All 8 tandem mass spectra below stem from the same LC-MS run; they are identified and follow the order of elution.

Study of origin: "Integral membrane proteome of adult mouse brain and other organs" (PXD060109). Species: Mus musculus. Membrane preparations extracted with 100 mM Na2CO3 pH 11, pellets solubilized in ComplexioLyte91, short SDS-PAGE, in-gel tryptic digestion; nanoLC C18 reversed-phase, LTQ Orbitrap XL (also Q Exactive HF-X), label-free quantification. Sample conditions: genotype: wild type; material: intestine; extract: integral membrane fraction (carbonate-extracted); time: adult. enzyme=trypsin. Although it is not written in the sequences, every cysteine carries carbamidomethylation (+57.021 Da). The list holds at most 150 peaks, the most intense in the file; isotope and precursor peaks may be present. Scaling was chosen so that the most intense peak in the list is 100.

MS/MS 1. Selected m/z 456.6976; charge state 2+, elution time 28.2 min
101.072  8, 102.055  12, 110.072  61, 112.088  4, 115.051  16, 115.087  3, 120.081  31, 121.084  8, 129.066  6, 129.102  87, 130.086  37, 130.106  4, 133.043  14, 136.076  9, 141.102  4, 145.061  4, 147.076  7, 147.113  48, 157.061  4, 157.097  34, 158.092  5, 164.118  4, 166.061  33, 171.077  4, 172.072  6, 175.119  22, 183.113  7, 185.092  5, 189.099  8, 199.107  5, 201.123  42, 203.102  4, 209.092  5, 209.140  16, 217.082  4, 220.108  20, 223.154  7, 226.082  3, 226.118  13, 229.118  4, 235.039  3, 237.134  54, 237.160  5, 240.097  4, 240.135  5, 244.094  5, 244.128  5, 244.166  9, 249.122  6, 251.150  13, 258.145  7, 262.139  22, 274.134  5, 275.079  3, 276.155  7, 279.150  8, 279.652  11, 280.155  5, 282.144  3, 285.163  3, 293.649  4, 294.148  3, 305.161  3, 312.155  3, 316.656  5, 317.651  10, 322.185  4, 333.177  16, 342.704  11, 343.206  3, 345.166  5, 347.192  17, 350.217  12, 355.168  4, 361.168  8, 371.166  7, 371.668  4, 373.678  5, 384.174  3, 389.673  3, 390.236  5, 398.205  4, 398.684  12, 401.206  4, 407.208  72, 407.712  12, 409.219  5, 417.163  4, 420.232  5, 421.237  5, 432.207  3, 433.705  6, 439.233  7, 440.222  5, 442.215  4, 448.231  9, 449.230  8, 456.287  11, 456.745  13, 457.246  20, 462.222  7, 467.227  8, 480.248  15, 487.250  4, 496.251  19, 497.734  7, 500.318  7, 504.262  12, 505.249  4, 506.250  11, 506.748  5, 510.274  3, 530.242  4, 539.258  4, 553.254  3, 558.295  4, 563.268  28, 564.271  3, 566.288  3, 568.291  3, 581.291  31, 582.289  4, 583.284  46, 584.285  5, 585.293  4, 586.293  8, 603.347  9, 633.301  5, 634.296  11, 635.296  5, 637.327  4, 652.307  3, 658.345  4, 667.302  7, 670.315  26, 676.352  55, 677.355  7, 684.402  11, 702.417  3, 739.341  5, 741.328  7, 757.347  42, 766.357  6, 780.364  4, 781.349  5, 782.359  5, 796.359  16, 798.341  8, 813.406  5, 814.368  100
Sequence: GGGCTFADK
P(correct): 99%
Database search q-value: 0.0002
Marked peaks: {"129.102": "y1-H2O", "147.113": "y1", "130.086": "y1-NH3", "120.081": "F immonium", "581.291": "y5", "262.139": "y2", "333.177": "y3", "115.051": "b2", "480.248": "y4", "133.043": "C(cam) immonium", "798.341": "y7", "121.084": "F immonium M+1", "371.166": "y6++", "741.328": "y6", "172.072": "b3", "244.128": "y2-H2O", "130.106": "y1-H2O M+1", "371.668": "y6++ M+1", "282.144": "y5-H2O++"}

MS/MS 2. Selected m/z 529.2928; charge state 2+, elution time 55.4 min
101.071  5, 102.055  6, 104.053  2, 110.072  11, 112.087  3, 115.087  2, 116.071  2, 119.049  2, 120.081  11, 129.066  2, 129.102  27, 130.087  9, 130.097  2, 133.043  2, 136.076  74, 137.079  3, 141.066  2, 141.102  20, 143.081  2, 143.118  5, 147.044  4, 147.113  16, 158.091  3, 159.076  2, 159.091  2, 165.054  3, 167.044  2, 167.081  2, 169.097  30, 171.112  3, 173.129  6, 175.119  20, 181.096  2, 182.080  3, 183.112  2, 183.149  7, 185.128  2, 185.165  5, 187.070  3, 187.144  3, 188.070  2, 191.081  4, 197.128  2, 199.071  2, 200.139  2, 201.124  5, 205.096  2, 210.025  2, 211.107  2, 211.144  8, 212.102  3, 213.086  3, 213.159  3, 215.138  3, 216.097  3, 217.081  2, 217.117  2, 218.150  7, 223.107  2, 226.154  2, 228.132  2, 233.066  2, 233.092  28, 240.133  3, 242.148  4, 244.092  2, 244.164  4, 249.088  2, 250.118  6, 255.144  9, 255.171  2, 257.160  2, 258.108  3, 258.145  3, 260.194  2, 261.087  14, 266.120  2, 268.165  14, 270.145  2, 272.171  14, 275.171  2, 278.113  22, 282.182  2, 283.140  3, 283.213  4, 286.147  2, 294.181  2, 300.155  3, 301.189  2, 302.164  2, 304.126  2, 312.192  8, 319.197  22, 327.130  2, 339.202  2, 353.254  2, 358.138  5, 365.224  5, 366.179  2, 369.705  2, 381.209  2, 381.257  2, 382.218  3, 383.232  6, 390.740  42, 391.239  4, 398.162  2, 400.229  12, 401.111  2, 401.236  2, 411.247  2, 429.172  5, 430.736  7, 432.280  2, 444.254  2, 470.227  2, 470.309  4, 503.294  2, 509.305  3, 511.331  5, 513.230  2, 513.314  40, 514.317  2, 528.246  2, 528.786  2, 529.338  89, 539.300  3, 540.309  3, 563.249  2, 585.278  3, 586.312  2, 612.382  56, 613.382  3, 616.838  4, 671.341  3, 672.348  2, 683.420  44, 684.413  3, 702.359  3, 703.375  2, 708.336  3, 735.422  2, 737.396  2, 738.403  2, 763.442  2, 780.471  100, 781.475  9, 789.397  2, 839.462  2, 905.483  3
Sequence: YNPAVIQPR
P(correct): 99%
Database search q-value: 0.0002
Marked peaks: {"780.471": "y7", "136.076": "Y immonium", "612.382": "y5", "683.420": "y6", "390.740": "y7++", "513.314": "y4", "169.097": "internal PA", "278.113": "b2", "175.119": "y1", "141.102": "internal PA-CO", "261.087": "b2-NH3", "268.165": "internal PAV", "272.171": "y2", "400.229": "y3", "255.144": "y2-NH3", "781.475": "y7 M+1", "250.118": "a2", "185.165": "internal VI-CO", "429.172": "b4-NH3", "101.071": "Q immonium", "143.118": "internal AV-CO", "358.138": "b3-NH3", "391.239": "y7++ M+1", "242.148": "internal IQ", "283.140": "internal NPA", "212.102": "internal NP", "158.091": "y1-NH3", "509.305": "internal PAVIQ", "213.159": "internal VI", "613.382": "y5 M+1", "382.218": "y3-H2O", "137.079": "Y immonium M+1", "171.112": "internal AV", "112.087": "R-NH3 immonium", "514.317": "y4 M+1", "339.202": "internal IQP", "257.160": "y4++", "763.442": "y7-NH3", "401.236": "y3 M+1"}

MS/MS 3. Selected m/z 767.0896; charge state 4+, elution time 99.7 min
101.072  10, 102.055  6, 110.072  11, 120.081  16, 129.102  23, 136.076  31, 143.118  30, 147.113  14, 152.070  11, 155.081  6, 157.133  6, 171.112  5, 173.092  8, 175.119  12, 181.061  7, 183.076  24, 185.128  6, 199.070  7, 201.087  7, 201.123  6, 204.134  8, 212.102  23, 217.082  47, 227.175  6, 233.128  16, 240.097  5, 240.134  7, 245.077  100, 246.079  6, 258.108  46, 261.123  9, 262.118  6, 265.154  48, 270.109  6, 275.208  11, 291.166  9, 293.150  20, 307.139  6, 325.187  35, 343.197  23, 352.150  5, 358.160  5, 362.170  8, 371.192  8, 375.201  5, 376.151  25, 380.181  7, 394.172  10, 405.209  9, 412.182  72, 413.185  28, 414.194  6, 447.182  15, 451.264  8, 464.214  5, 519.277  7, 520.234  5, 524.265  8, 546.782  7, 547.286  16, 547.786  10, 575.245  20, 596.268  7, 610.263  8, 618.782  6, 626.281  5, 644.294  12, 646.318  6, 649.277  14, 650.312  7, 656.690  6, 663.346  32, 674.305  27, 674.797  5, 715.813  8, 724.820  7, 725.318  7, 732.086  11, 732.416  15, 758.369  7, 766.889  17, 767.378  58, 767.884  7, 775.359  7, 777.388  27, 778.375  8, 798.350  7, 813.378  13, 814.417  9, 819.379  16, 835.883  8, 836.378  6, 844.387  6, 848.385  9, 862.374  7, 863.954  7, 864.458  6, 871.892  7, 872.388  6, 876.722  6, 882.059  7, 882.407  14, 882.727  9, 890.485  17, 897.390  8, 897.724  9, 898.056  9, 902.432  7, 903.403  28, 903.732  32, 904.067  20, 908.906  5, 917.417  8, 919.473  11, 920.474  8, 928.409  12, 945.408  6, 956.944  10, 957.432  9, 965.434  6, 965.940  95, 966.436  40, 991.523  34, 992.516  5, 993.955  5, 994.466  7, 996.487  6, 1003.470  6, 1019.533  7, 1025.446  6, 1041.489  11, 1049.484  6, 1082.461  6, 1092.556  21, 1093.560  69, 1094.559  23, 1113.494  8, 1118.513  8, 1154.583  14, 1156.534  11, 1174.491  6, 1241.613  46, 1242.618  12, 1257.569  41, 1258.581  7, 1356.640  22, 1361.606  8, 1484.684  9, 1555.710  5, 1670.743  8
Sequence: DEIPGDNNHNLYGHQTFFM[Oxidation]GIEDNSGK
P(correct): 90%
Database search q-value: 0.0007
Marked peaks: {"245.077": "b2", "217.082": "a2", "136.076": "Y immonium", "903.403": "b16++", "129.102": "y1-H2O", "819.379": "y8", "120.081": "F immonium", "147.113": "y1", "649.277": "y6", "110.072": "H immonium", "101.072": "Q immonium", "405.209": "y4", "291.166": "y3", "1361.606": "y12", "1113.494": "y10", "204.134": "y2", "610.263": "b11++", "1049.484": "y10-CH4SO", "102.055": "E immonium", "246.079": "b2 M+1", "520.234": "y5", "358.160": "b3"}

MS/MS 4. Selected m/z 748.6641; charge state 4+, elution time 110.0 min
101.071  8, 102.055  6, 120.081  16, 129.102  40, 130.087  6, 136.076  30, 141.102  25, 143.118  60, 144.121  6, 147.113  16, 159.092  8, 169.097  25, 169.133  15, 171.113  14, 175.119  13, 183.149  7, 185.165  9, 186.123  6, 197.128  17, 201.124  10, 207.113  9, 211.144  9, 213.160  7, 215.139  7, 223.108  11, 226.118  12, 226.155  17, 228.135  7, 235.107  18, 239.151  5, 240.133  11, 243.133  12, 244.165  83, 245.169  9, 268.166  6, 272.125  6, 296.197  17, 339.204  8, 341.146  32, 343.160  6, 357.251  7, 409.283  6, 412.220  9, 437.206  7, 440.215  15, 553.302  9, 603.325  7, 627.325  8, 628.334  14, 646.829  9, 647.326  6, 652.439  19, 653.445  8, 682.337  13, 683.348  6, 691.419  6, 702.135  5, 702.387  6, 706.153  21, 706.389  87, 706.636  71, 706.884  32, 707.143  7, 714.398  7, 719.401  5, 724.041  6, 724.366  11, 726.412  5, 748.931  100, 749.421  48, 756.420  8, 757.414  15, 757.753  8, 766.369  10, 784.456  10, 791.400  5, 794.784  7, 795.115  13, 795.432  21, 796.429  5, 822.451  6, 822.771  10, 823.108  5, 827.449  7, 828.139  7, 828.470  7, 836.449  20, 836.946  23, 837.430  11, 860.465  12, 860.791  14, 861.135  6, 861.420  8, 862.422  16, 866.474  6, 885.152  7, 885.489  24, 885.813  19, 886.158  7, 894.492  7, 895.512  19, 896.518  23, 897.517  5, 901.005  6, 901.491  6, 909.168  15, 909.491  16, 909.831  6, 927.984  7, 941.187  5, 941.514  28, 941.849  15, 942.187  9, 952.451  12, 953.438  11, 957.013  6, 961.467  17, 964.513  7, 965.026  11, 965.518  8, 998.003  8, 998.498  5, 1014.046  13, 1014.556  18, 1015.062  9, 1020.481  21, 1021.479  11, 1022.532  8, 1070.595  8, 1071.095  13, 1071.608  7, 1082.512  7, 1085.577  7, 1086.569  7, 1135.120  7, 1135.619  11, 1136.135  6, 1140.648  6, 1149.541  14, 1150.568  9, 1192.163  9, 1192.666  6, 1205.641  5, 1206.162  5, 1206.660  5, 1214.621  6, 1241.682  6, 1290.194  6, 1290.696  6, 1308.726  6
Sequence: GLPAGDVLELVQKPHEGPGEMGKPVVIPK
P(correct): 90%
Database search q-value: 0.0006
Marked peaks: {"244.165": "y2", "143.118": "a2", "129.102": "y1-H2O", "836.946": "y16++ M+1", "836.449": "y16++", "652.439": "y6", "1014.556": "y19++ M+1", "226.155": "y2-H2O", "147.113": "y1", "171.113": "b2", "795.115": "y22+++ M+1", "1071.095": "y20++ M+1", "1014.046": "y19++", "1135.619": "y21++ M+1", "1015.062": "y19++ M+2", "245.169": "y2 M+1", "1070.595": "y20++", "339.204": "b4", "653.445": "y6 M+1", "101.071": "Q immonium", "357.251": "y3", "1135.120": "y21++", "964.513": "y18++", "794.784": "y22+++", "827.449": "y16-H2O++", "885.152": "y25+++", "1290.696": "y24-NH3++ M+1", "130.087": "y1-NH3", "1308.726": "y13", "1290.194": "y24-NH3++", "144.121": "a2 M+1", "102.055": "E immonium", "268.166": "b3", "719.401": "y14++", "941.187": "y27+++"}

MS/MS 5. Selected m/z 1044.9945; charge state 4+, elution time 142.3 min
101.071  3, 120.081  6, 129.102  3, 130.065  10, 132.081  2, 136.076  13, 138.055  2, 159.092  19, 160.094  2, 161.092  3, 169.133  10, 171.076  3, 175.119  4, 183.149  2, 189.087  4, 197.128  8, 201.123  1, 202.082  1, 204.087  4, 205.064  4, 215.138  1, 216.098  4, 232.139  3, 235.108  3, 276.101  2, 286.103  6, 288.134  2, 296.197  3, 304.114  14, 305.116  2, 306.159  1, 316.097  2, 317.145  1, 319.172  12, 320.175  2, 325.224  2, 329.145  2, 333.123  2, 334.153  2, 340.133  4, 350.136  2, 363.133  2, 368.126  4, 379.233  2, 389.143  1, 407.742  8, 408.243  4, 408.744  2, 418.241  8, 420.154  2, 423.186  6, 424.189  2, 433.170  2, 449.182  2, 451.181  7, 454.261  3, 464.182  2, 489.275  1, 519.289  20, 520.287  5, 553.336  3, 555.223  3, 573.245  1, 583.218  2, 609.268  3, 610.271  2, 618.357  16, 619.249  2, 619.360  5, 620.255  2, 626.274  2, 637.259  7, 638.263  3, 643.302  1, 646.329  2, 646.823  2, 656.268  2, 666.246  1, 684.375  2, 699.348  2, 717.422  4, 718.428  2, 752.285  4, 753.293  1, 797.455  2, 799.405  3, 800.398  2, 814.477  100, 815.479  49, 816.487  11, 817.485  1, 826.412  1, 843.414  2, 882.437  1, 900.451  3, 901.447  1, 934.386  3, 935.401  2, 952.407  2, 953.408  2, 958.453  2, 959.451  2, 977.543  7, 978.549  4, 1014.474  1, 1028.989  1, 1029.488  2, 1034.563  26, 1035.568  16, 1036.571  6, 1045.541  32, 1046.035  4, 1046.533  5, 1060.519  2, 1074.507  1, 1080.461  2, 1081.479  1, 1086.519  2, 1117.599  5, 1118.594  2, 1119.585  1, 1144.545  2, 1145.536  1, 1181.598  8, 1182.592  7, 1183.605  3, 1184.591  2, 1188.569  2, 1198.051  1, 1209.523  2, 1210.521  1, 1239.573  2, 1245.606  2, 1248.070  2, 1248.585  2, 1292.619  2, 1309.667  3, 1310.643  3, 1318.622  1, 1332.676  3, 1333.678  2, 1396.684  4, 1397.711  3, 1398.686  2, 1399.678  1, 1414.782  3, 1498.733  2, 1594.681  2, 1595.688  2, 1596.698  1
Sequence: TSDFWDSLQEASNLPVKEVMDTWTSQM[Oxidation]GYPVVTVSGR
P(correct): 98%
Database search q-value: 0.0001
Marked peaks: {"814.477": "y8", "815.479": "y8 M+1", "1034.563": "y10", "519.289": "y5", "159.092": "W immonium", "618.357": "y6", "1035.568": "y10 M+1", "304.114": "b3", "136.076": "Y immonium", "319.172": "y3", "816.487": "y8 M+2", "169.133": "internal PV-CO", "407.742": "y8++", "1181.598": "y11", "197.128": "internal PV", "418.241": "y4", "977.543": "y9", "451.181": "b4", "1182.592": "y11 M+1", "637.259": "b5", "286.103": "b3-H2O", "423.186": "a4", "1036.571": "y10 M+2", "120.081": "F immonium", "619.360": "y6 M+1", "1117.599": "y11-CH4SO", "175.119": "y1", "189.087": "b2", "408.243": "y8++ M+1", "752.285": "b6", "717.422": "y7", "216.098": "internal SQ", "978.549": "y9 M+1", "205.064": "internal M[Oxidation]G", "1396.684": "y13", "368.126": "internal M[Oxidation]GY", "609.268": "a5", "296.197": "internal PVV", "934.386": "b8-H2O", "232.139": "y2", "1183.605": "y11 M+2", "161.092": "a2", "1309.667": "y12", "553.336": "internal PVKEV", "101.071": "Q immonium", "171.076": "b2-H2O", "638.263": "b5 M+1", "952.407": "b8", "325.224": "internal PVK", "1118.594": "y11-CH4SO M+1", "1594.681": "b14", "684.375": "internal PVKEVM", "288.134": "internal TW", "449.182": "internal DFW", "619.249": "b5-H2O", "1595.688": "b14 M+1", "160.094": "W immonium M+1", "334.153": "internal FW", "424.189": "a4 M+1", "797.455": "y8-NH3", "320.175": "y3 M+1", "1292.619": "y12-NH3", "610.271": "a5 M+1", "646.329": "y12-H2O++", "305.116": "b3 M+1", "350.136": "internal SDF", "718.428": "y7 M+1", "646.823": "y12-NH3++", "953.408": "b8 M+1", "1080.461": "b9", "333.123": "internal QM[Oxidation]G", "363.133": "internal SQM[Oxidation]", "433.170": "b4-H2O", "276.101": "internal QM[Oxidation]", "329.145": "internal QEA", "464.182": "internal TSQM[Oxidation]", "420.154": "internal SQM[Oxidation]G", "408.744": "y8++ M+2", "489.275": "y9++", "306.159": "internal FW-CO", "817.485": "y8 M+3", "389.143": "internal WDS", "1596.698": "b14 M+2", "201.123": "internal SL", "753.293": "b6 M+1", "202.082": "internal SN", "1028.989": "precursor-CH4SO++++", "317.145": "internal TSQ"}

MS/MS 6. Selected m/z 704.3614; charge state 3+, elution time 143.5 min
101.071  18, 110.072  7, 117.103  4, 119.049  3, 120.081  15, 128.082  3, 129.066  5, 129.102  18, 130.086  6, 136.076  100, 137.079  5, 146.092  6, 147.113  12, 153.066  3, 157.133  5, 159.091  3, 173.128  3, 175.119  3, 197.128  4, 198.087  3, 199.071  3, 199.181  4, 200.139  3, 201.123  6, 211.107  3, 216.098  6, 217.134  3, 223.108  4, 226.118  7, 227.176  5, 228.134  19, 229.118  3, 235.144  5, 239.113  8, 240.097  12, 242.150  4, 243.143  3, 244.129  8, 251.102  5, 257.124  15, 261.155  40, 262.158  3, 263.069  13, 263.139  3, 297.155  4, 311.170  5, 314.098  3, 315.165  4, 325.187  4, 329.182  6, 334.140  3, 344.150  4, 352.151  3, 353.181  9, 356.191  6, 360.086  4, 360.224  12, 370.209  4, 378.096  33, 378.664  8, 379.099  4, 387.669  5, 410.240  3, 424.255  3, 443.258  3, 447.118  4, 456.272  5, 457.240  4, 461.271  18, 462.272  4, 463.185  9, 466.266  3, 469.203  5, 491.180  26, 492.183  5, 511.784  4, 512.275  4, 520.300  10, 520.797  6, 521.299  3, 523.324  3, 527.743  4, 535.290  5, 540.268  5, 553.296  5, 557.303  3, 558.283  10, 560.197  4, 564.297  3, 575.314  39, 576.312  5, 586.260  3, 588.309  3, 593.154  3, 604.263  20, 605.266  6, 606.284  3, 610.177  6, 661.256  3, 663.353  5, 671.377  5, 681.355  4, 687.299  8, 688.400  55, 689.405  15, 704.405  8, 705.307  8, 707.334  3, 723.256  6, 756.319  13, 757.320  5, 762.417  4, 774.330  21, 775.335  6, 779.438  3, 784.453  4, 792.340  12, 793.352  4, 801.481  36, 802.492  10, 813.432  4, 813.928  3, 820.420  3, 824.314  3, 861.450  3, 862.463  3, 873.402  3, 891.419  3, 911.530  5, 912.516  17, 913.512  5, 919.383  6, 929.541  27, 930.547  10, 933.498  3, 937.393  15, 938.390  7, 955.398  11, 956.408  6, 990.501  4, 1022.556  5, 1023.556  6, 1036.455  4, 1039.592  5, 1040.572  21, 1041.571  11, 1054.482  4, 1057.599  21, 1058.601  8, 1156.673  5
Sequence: M[Oxidation]DDLLTSYVQQLLNTVNK
P(correct): 99%
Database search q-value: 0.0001
Marked peaks: {"136.076": "Y immonium", "688.400": "y6", "261.155": "y2", "575.314": "y5", "801.481": "y7", "378.096": "b3", "929.541": "y8", "491.180": "b4", "1040.572": "y9-NH3", "774.330": "b7-H2O", "1057.599": "y9", "604.263": "b5", "228.134": "internal VQ", "101.071": "Q immonium", "461.271": "y4", "129.102": "y1-H2O", "912.516": "y8-NH3", "937.393": "b8-H2O", "689.405": "y6 M+1", "257.124": "internal QQ", "263.069": "b2", "360.224": "y3", "792.340": "b7", "147.113": "y1", "1041.571": "y9-NH3 M+1", "955.398": "b8", "520.300": "y9-H2O++", "930.547": "y8 M+1", "558.283": "y5-NH3", "463.185": "a4", "1058.601": "y9 M+1", "244.129": "y2-NH3", "687.299": "b6-H2O", "938.390": "b8-H2O M+1", "520.797": "y9-H2O++ M+1", "775.335": "b7-H2O M+1", "356.191": "internal VQQ", "216.098": "internal NT", "130.086": "y1-NH3", "329.182": "internal LNT", "956.408": "b8 M+1", "201.123": "internal TV", "605.266": "b5 M+1", "456.272": "y8-H2O++", "492.183": "b4 M+1", "311.170": "internal LNT-H2O", "540.268": "b5-CH4SO", "137.079": "Y immonium M+1", "576.312": "y5 M+1", "251.102": "internal SY", "911.530": "y8-H2O", "671.377": "y6-NH3", "1039.592": "y9-H2O", "1156.673": "y10", "235.144": "internal YV-CO", "227.176": "internal LL", "913.512": "y8-NH3 M+1", "199.181": "internal LL-CO", "223.108": "internal SY-CO", "370.209": "internal QQL", "315.165": "internal NTV", "1036.455": "b9-H2O", "297.155": "internal NTV-H2O", "379.099": "b3 M+1", "1054.482": "b9", "242.150": "internal QL", "784.453": "y7-NH3", "360.086": "b3-H2O", "462.272": "y4 M+1", "262.158": "y2 M+1", "199.071": "b2-CH4SO", "334.140": "internal TSY-H2O", "263.139": "internal YV", "443.258": "y4-H2O", "173.128": "internal TV-CO", "521.299": "y9-H2O++ M+2", "198.087": "internal NT-H2O", "557.303": "y5-H2O", "229.118": "internal DL", "352.151": "internal TSY", "243.143": "y2-H2O", "200.139": "internal VQ-CO", "314.098": "b3-CH4SO"}

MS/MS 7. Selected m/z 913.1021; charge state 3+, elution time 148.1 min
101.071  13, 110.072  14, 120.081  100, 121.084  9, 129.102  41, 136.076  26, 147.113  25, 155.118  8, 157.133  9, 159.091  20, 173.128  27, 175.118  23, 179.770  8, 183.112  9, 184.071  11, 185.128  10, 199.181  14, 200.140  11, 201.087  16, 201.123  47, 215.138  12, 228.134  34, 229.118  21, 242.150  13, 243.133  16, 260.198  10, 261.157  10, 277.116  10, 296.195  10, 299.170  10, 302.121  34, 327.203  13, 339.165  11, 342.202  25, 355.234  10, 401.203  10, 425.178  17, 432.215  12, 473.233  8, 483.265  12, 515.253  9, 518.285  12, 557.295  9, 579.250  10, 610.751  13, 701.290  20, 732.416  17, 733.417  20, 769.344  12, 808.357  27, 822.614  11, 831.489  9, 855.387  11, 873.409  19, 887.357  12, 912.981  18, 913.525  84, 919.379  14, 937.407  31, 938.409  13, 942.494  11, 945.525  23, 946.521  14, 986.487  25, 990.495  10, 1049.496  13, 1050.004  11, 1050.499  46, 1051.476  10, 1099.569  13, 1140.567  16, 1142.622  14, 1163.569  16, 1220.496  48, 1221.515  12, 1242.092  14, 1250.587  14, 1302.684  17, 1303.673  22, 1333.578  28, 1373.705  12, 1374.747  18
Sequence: DTHAFEWFADLLQLLETQM[Oxidation]QER
P(correct): 99%
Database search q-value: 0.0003
Marked peaks: {"120.081": "F immonium", "1220.496": "b10", "1050.499": "y8", "937.407": "y7", "1333.578": "b11", "808.357": "y6", "986.487": "y8-CH4SO", "342.202": "internal DLL", "175.118": "y1", "159.091": "W immonium", "701.290": "b6", "425.178": "b4", "1163.569": "y9", "919.379": "y7-H2O", "110.072": "H immonium", "1099.569": "y9-CH4SO", "938.409": "y7 M+1", "610.751": "b10++", "101.071": "Q immonium", "887.357": "b7", "432.215": "y3", "355.234": "internal LLQ", "579.250": "y4", "121.084": "F immonium M+1", "515.253": "y4-CH4SO"}

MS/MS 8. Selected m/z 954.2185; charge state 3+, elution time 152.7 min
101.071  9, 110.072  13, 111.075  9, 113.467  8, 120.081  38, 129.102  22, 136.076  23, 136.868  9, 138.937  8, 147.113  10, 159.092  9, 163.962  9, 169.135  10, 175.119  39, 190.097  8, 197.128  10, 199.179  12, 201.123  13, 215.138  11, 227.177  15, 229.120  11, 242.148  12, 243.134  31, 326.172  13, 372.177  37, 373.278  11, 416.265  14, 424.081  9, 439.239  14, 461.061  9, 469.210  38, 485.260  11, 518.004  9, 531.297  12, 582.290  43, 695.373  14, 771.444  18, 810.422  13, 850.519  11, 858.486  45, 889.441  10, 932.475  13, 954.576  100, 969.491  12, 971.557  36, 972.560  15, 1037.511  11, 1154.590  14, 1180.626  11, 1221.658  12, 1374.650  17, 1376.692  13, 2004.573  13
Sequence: LEELPVELGGLALLTDLLLSQNLLQR
P(correct): 90%
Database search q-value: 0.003
Marked peaks: {"858.486": "y7", "175.119": "y1", "372.177": "b3", "971.557": "y8", "243.134": "b2", "771.444": "y6", "972.560": "y8 M+1", "416.265": "y3", "810.422": "b7", "326.172": "internal PVE", "242.148": "internal GLA", "1221.658": "b12", "485.260": "b4", "215.138": "a2", "101.071": "Q immonium"}